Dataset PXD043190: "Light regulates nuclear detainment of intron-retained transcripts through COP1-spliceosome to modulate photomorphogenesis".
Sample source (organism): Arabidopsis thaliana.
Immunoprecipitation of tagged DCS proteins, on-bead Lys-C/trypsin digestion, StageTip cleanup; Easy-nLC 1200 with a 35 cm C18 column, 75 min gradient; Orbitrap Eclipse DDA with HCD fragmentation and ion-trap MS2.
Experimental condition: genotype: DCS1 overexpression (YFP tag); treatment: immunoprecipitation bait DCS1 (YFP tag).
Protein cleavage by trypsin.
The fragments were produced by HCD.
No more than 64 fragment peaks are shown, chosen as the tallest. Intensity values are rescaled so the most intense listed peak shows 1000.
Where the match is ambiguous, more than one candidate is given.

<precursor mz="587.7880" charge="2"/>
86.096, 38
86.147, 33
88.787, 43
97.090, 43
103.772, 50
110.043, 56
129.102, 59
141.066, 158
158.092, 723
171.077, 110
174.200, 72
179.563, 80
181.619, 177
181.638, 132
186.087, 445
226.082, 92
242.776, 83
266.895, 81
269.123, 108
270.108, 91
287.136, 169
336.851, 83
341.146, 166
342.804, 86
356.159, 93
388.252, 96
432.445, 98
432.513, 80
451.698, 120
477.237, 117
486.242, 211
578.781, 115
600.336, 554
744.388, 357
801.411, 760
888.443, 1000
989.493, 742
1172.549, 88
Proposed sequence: NATSGGSPDQIK (prob. 0.99)
Modified residues: none
Molecular formula: C47H79N15O20
Bonds covered: 6 of 11
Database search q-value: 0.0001
Measured neutral mass: 1173.561 Da
Cleavage: one end was not made by the enzyme
Peaks accounted for: 86.10 is Imm-L/I | 129.10 is y1-H2O | 158.09 is a2 | 186.09 is b2 | 269.12 is b3-H2O | 270.11 is b3-NH3 | 287.14 is b3 | 341.15 is internal-PDQ | 356.16 is b4-H2O | 388.25 is y3 | 486.24 is y10-H2O^2 | 578.78 is parent-H2O^2 | 600.34 is y5 | 744.39 is y7 | 801.41 is y8 | 888.44 is y9 | 989.49 is y10